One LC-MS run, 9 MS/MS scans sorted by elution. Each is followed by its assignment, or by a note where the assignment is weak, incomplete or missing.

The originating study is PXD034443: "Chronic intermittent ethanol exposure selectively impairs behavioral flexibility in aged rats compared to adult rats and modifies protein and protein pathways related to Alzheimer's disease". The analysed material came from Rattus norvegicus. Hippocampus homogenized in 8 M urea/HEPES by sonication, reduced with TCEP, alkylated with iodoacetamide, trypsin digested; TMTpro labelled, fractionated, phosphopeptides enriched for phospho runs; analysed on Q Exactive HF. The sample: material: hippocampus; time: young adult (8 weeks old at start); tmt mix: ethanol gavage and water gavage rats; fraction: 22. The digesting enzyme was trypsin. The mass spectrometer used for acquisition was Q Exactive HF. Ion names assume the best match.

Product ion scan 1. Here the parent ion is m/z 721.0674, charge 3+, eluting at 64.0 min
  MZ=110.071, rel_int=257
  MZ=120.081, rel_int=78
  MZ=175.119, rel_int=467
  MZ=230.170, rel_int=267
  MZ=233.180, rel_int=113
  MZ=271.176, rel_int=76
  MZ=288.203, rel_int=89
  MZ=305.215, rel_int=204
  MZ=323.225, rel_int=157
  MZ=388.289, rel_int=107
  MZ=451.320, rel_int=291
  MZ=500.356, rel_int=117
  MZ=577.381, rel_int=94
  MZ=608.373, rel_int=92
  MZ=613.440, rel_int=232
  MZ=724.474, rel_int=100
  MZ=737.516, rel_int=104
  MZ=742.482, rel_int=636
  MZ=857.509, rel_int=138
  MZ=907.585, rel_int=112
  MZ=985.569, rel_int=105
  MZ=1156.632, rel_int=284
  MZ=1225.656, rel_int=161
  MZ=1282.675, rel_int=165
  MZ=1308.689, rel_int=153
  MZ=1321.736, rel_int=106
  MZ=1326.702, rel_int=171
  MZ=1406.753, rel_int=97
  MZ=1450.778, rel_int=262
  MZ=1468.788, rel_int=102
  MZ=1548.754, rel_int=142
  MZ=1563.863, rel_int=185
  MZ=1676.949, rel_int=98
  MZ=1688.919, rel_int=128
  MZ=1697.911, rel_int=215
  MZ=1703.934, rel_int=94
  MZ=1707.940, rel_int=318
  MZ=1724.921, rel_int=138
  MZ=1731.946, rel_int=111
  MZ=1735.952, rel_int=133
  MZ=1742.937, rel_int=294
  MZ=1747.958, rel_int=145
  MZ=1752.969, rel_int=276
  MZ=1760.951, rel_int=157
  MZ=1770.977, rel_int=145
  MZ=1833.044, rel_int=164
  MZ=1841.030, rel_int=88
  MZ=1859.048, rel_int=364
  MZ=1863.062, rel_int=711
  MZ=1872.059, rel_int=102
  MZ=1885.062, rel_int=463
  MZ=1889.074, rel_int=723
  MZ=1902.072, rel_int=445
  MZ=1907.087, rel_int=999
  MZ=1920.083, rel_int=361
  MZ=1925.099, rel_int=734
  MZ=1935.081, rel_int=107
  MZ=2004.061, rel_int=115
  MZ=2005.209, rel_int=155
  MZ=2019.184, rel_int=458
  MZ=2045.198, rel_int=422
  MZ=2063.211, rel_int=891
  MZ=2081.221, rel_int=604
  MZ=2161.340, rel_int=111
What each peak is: y1 at 175.12, y2-NH3 at 271.18, y2 at 288.20, intact tag at 305.22, y4 at 500.36, y5 at 613.44, y6-H2O at 724.47, b1 at 737.52, y6 at 742.48, y7 at 857.51, b3-H3PO4 at 907.59, y8 at 985.57, y10 at 1156.63, y11-H3PO4 at 1225.66, b7-H3PO4 at 1321.74, y12-H3PO4 at 1326.70, b8-H3PO4 at 1450.78, b8 at 1548.75, b9-H3PO4 at 1563.86, b10-H3PO4 at 1676.95
Peptide: [+304.2071]-K[+304.2071]TS[+79.9663]GNQDEILVIR
Probability: 98%

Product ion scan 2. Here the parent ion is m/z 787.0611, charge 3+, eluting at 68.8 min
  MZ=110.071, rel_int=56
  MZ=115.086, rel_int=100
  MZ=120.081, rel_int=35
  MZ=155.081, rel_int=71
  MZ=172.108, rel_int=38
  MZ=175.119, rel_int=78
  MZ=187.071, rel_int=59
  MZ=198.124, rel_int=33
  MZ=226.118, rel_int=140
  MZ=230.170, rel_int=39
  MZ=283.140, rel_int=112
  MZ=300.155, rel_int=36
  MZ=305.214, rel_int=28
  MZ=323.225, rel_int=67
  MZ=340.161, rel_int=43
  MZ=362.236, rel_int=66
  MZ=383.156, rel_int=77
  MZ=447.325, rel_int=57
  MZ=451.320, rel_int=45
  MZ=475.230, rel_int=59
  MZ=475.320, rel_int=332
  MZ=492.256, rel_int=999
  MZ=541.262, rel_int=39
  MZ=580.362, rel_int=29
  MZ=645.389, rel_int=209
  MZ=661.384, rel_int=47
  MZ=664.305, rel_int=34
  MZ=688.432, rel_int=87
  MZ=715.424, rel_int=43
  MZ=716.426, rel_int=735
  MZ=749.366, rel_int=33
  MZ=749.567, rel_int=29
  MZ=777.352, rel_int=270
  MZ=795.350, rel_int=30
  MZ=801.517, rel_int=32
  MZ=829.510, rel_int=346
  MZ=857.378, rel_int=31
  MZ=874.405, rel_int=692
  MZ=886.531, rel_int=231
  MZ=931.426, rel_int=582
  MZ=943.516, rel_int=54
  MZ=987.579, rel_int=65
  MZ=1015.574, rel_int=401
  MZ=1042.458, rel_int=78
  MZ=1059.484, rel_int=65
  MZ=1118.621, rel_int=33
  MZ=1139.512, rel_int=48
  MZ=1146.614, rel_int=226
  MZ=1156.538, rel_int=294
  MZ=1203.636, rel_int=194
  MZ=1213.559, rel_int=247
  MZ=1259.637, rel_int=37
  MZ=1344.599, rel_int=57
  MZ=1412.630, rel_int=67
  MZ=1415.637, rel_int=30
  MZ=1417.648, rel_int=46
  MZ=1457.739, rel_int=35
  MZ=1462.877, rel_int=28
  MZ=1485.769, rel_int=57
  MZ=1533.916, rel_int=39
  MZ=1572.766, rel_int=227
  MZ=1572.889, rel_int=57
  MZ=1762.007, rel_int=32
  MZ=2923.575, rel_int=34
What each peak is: immonium F at 120.08, internal GP at 155.08, y1 at 175.12, internal GE at 187.07, internal PQ-CO at 198.12, internal PQ at 226.12, internal GPQ at 283.14, internal LGE at 300.16, intact tag at 305.21, internal GPQG at 340.16, b1 at 362.24, internal PP[+15.9949]GD at 383.16, a2 at 447.33, y4-NH3 at 475.23, b2 at 475.32, y4 at 492.26, internal P[+15.9949]GALGE at 541.26, b4 at 645.39, y6 at 664.31, a5 at 688.43, b5 at 716.43, y7 at 777.35, a6 at 801.52, b6 at 829.51, y8-NH3 at 857.38, y8 at 874.41, b7 at 886.53, y9 at 931.43, a8 at 987.58, b8 at 1015.57, y10-NH3 at 1042.46, y10 at 1059.48, a9 at 1118.62, y11-NH3 at 1139.51, b9 at 1146.61, y11 at 1156.54, b10 at 1203.64, y12 at 1213.56, y13 at 1344.60, b13 at 1485.77
Peptide: [+304.2071]-GLP[+15.9949]GALGEMGPQGPP[+15.9949]GDP[+15.9949]GFR
Probability: 75%

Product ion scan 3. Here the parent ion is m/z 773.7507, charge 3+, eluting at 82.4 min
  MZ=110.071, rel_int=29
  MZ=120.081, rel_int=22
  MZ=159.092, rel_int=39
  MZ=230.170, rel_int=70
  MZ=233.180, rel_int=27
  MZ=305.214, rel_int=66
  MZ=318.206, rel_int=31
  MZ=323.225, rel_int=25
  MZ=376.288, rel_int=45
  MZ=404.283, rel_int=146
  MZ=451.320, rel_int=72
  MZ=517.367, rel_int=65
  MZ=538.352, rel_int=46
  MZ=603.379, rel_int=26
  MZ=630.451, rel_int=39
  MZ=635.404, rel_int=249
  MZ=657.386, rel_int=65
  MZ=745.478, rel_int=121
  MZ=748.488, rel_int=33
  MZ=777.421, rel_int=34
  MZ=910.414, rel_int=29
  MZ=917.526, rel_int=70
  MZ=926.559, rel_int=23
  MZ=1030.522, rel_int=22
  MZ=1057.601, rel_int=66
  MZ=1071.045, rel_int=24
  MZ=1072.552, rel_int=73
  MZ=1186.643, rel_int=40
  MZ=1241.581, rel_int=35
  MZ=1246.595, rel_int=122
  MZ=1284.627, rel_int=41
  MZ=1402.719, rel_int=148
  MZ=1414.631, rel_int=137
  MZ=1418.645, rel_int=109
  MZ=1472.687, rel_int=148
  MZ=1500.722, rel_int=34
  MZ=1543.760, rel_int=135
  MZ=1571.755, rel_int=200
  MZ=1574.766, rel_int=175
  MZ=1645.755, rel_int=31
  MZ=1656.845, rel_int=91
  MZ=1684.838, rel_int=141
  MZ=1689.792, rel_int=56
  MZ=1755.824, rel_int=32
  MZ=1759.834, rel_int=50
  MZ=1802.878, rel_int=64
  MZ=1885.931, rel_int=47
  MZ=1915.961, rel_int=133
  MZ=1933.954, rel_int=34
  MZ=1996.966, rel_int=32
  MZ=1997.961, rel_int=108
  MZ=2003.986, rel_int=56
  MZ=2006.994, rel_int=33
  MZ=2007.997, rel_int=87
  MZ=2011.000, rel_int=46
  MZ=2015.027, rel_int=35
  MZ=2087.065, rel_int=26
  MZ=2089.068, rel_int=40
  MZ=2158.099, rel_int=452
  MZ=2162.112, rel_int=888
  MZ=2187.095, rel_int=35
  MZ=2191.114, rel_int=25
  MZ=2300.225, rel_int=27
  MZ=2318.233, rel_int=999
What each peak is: intact tag at 305.21, y3++ at 318.21, a1 at 376.29, b1 at 404.28, y1 at 451.32, b2 at 517.37, y2 at 538.35, b3 at 630.45, y3 at 635.40, b4 at 745.48, y4 at 748.49, b6 at 917.53, y8 at 1186.64, b9 at 1284.63, y10 at 1402.72, b11 at 1472.69, y11-NH3 at 1500.72, a12 at 1543.76, b12 at 1571.76, y12 at 1574.77, a13 at 1656.85, b13 at 1684.84, y13 at 1689.79, y14 at 1802.88, y15 at 1915.96
Peptide: [+304.2071]-VILDGDSEEMGVIPSK[+304.2071] plus a sodium ion in place of a proton (+21.982 Da), site not determined
Probability: 90%

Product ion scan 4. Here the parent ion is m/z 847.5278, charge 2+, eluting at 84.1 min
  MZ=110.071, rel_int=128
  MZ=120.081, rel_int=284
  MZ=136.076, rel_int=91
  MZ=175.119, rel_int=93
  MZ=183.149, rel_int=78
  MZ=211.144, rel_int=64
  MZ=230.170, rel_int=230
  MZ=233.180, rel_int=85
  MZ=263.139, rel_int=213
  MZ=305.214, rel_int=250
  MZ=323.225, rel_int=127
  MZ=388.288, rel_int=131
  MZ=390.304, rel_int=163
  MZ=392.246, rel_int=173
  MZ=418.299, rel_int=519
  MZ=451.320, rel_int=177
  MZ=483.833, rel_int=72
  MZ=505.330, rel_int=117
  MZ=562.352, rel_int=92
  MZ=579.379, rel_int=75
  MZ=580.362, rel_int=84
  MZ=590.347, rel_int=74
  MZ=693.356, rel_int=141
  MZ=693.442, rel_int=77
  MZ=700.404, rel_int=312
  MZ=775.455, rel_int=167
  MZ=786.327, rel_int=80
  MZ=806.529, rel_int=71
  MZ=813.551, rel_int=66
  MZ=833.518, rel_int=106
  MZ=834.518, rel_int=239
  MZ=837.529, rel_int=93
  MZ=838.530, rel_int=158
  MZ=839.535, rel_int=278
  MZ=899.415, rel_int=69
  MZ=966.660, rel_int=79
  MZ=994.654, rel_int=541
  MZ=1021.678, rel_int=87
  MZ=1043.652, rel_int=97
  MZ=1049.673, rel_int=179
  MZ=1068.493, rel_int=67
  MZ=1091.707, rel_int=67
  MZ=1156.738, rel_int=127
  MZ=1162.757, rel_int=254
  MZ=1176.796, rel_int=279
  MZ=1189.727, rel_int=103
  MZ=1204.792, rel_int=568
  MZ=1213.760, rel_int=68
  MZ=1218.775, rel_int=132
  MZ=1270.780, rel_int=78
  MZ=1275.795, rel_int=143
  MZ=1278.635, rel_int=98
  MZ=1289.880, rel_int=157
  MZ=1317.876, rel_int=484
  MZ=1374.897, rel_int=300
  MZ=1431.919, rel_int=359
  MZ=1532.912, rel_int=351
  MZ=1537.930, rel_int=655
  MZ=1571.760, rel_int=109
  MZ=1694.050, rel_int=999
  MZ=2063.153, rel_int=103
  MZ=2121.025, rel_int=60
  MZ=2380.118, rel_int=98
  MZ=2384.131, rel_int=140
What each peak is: immonium F at 120.08, y2 at 263.14, intact tag at 305.21, b1 at 392.25, b2 at 505.33, b3 at 562.35, y7 at 700.40, precursor-H2O++ at 838.53, a4 at 966.66, b4 at 994.65, b5 at 1091.71, a6 at 1176.80, y9 at 1189.73, b6 at 1204.79, a7 at 1289.88, b7 at 1317.88, b8 at 1374.90, b9 at 1431.92, precursor at 1694.05
Peptide: [+304.2071]-SIGK[+304.2071]PLLGGPF
Probability: 99%

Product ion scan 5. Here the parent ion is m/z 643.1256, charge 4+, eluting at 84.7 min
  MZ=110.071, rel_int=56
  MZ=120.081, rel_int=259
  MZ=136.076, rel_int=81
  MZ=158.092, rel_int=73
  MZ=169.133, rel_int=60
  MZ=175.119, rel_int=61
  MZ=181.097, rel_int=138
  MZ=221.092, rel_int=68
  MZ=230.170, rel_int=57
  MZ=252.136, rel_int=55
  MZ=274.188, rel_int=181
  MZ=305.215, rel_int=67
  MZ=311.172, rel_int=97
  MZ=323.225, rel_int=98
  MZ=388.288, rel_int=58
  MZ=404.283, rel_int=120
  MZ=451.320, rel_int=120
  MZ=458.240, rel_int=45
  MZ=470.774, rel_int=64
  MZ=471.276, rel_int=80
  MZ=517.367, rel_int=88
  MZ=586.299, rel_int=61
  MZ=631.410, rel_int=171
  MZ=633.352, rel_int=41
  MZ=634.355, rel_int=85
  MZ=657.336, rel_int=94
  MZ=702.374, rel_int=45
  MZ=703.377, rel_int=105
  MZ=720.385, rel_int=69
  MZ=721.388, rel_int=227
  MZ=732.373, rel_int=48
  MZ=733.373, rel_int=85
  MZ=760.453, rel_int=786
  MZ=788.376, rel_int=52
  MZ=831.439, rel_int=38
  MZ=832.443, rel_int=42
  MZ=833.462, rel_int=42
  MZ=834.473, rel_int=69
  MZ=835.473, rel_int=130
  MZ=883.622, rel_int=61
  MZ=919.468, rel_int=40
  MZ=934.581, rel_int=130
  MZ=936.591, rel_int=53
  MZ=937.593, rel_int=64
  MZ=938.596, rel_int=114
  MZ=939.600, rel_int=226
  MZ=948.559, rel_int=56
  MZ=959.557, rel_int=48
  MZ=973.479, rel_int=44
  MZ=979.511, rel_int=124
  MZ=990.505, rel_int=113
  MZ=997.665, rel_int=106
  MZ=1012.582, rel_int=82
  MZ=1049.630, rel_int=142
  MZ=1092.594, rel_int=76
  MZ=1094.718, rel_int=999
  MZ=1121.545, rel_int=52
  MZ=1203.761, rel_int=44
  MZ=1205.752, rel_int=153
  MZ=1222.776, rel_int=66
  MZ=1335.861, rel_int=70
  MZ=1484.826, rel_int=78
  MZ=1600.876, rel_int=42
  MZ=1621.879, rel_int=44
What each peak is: immonium F at 120.08, immonium Y at 136.08, b2 at 221.09, intact tag at 305.22, internal PVN at 311.17, y1 at 451.32, internal PVNF at 458.24, internal PVNFQ at 586.30, internal PVNFQA at 657.34, y2 at 883.62, b8 at 919.47, b9-NH3 at 973.48, b9 at 990.51, y3 at 997.67, y4 at 1094.72, b10 at 1121.55, y5-NH3 at 1205.75, y5 at 1222.78, y6 at 1335.86
Peptide: YGLPVNFQAMLLQPNK[+304.2071]K[+304.2071]
Probability: 99%

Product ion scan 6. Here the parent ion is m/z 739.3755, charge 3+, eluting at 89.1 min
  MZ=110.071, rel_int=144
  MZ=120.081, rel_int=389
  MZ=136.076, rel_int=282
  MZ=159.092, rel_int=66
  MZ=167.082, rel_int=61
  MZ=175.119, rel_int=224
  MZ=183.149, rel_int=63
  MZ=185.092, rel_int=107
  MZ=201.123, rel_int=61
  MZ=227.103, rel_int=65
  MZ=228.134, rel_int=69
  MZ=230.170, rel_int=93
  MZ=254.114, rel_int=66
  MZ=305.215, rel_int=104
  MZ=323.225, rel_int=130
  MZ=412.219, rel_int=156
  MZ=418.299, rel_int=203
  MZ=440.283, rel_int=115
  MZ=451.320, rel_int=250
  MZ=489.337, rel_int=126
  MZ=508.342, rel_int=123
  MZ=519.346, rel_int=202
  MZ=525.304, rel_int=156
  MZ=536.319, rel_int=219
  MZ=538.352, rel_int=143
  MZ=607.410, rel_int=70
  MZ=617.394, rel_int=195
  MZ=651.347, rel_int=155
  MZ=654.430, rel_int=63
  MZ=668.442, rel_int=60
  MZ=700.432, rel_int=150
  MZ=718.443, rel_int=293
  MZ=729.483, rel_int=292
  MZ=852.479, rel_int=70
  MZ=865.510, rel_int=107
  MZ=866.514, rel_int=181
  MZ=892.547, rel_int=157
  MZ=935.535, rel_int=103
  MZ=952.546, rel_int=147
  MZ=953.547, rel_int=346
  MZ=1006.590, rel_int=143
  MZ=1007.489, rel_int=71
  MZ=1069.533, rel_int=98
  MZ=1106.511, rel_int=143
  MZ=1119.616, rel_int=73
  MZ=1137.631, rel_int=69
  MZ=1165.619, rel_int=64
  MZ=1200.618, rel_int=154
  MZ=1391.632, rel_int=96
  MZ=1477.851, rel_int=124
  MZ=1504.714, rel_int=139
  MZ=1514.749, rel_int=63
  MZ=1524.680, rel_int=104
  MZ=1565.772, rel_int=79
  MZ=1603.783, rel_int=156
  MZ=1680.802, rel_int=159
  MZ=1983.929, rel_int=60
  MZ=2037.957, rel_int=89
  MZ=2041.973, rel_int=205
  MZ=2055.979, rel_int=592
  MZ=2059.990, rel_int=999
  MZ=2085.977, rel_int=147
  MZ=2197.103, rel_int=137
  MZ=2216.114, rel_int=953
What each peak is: immonium F at 120.08, y1 at 175.12, intact tag at 305.22, y4 at 536.32, y5 at 651.35, y9 at 1106.51, b12 at 1565.77, b13 at 1680.80, precursor at 2216.11
Peptide: [+304.2071]-GLLGTLNDNPEDDFTLR and a sodium ion in place of a proton (+21.982 Da), position not fixed by the fragments
Probability: 30%

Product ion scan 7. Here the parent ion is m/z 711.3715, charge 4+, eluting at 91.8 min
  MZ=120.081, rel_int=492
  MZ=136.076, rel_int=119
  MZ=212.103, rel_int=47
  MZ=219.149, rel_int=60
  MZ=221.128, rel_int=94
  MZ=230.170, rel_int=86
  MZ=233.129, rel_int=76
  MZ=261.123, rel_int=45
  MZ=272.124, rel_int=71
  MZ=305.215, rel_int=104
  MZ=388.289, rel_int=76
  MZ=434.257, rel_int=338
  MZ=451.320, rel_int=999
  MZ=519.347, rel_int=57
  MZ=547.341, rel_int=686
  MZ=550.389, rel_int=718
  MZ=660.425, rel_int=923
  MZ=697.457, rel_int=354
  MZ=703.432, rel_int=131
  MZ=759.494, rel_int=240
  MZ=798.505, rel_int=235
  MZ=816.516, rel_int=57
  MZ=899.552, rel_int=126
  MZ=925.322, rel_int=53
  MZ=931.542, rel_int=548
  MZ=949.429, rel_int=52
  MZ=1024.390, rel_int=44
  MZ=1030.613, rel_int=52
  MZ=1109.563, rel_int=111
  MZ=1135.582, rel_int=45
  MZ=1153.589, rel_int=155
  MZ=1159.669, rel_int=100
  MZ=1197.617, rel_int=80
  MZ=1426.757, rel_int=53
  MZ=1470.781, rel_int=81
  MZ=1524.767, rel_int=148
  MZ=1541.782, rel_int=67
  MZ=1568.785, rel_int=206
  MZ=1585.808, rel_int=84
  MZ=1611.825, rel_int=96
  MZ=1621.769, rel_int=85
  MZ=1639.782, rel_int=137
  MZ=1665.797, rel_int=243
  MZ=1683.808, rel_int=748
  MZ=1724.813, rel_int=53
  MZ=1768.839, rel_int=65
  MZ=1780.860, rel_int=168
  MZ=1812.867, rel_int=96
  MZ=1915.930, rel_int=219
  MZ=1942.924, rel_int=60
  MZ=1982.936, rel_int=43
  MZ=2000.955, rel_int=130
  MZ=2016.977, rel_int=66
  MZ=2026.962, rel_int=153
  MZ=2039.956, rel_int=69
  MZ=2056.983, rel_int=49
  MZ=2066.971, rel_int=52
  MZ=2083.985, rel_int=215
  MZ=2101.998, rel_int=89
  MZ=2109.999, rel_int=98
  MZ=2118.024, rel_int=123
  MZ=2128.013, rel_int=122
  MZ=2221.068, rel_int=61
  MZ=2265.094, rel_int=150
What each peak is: immonium F at 120.08, immonium Y at 136.08, internal PY-CO at 233.13, internal PY at 261.12, internal VGD at 272.12, intact tag at 305.22, b1 at 434.26, y1 at 451.32, a2 at 519.35, b2 at 547.34, y2 at 550.39, b3 at 660.43, y3 at 697.46, b4 at 759.49, y4 at 798.51, b5 at 816.52, y5 at 899.55, b6 at 931.54, b7 at 1030.61, y7 at 1159.67, b12 at 1568.79, b13-H2O at 1665.80, b13 at 1683.81, b14 at 1780.86, y13 at 1812.87, y15 at 2026.96, y16-NH3 at 2066.97, y16 at 2083.99, b17-H2O at 2128.01
Peptide: [+304.2071]-EILVGDVGQTVDDPYTTFVK[+304.2071] plus a calcium ion in place of two protons (+37.947 Da), site not determined
Probability: 90%

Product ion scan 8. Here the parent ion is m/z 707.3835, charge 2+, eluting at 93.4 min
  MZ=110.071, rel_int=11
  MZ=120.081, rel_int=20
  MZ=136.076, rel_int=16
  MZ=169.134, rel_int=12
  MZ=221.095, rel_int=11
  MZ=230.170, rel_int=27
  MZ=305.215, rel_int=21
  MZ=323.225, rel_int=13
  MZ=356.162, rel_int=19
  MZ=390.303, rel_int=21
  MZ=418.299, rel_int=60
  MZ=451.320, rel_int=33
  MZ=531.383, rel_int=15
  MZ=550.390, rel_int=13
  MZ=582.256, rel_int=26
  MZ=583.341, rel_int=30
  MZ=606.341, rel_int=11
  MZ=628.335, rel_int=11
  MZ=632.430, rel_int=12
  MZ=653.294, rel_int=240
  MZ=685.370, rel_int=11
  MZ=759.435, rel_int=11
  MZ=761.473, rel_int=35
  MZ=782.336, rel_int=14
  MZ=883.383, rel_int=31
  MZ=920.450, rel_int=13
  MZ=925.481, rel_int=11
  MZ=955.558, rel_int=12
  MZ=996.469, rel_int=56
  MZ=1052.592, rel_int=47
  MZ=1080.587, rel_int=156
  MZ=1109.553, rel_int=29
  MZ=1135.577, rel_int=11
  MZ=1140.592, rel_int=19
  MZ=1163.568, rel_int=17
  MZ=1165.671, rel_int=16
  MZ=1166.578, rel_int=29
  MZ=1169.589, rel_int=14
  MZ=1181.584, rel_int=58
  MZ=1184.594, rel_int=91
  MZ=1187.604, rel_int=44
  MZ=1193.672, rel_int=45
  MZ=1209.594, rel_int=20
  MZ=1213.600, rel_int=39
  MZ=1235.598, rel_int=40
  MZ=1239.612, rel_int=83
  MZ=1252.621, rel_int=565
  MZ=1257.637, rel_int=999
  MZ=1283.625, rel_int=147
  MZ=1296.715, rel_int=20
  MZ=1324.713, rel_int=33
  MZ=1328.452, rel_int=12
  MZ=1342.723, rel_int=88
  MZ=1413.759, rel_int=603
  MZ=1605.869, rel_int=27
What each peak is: y2 at 221.10, intact tag at 305.22, a1 at 390.30, b1 at 418.30, b2 at 531.38, b3 at 632.43, y6 at 653.29, b4 at 761.47, y7 at 782.34, y8 at 883.38, y9 at 996.47, a7 at 1052.59, b7 at 1080.59, a8 at 1165.67, b8 at 1193.67, a9 at 1296.72, b9 at 1324.71, precursor at 1413.76
Peptide: [+304.2071]-LITEPAEIMA + a sodium ion in place of a proton (+21.982 Da) (site open)
Probability: 90%

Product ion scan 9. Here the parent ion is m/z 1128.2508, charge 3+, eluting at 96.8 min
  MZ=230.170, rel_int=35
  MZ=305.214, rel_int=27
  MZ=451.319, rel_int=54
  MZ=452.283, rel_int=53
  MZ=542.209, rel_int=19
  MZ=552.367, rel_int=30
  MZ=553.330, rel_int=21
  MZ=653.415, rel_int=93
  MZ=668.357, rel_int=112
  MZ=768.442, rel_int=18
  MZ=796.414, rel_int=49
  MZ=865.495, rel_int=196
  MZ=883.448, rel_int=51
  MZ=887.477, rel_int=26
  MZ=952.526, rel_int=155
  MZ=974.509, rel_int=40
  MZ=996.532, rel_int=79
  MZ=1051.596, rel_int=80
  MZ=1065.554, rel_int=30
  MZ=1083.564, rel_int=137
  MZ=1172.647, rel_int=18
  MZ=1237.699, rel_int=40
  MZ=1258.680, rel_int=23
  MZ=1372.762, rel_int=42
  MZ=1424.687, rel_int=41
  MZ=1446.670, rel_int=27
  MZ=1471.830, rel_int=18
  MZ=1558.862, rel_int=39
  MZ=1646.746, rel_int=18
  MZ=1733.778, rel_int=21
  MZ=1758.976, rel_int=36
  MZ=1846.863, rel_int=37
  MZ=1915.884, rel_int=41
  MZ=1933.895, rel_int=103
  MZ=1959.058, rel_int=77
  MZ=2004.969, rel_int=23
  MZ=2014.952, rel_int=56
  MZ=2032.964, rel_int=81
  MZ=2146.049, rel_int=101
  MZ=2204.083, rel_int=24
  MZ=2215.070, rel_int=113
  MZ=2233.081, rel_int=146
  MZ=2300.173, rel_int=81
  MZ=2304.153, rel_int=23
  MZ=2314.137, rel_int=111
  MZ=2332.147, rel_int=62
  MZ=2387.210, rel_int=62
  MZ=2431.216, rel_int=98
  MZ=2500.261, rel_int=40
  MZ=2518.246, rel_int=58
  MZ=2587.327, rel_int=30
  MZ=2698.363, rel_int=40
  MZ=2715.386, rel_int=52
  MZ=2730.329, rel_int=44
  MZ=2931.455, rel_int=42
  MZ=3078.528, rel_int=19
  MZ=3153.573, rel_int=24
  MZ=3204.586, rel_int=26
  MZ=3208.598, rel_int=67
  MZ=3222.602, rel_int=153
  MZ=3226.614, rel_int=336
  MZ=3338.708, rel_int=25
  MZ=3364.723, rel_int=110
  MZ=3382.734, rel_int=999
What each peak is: intact tag at 305.21, y1 at 451.32, b1 at 452.28, y2 at 552.37, b2 at 553.33, y3 at 653.42, b3 at 668.36, y4 at 768.44, b4 at 796.41, y5 at 865.50, b5 at 883.45, y6 at 952.53, b6 at 996.53, y7 at 1051.60, b7-H2O at 1065.55, b7 at 1083.56, y9 at 1237.70, b10 at 1424.69, b12 at 1646.75, b13 at 1733.78, b14 at 1846.86, b15-H2O at 1915.88, b15 at 1933.90, y16 at 1959.06, a16 at 2004.97, b16-H2O at 2014.95, b16 at 2032.96, b17 at 2146.05, b18-H2O at 2215.07, b18 at 2233.08, y19 at 2300.17, a19 at 2304.15, b19-H2O at 2314.14, b19 at 2332.15, y20 at 2387.21, b20 at 2431.22, b21 at 2518.25, y22 at 2587.33, y23-NH3 at 2698.36, y23 at 2715.39, b23 at 2730.33, y25 at 2931.46, precursor at 3382.73
Peptide: [+304.2071]-FTDQSLSPEDAESLSVLSVVSPDTTK[+304.2071] + a sodium ion in place of a proton (+21.982 Da) (site open)
Probability: 90%